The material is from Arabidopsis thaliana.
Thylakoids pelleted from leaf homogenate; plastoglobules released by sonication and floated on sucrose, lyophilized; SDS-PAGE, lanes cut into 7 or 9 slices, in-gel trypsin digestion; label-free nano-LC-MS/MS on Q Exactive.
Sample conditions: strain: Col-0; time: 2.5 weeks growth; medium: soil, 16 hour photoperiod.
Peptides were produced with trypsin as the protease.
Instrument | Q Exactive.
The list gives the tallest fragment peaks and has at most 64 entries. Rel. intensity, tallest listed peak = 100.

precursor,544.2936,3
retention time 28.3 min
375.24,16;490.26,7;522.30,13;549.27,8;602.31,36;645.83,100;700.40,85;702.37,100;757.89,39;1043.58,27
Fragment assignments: [(490.26, "y4"), (700.40, "y6"), (1043.58, "y10"), (522.30, "y10^2+"), (602.31, "y11^2+"), (645.83, "y12^2+"), (702.37, "y13^2+"), (757.89, "y14-17^2+")]
Leading candidate: VQISC[Carbamidomethyl]GGTKPIDLSR
P(correct): 0.99
Close rivals: n/a
Formula: C68H119N21O23S | Monoisotopic mass: 1629.8508 Da | Precursor mass error: +5.0 ppm | Bonds covered: 6 of 14 | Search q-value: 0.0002 | Stretches of unproven order: V1-Q2, G6-K9, P10-I11, D12-R15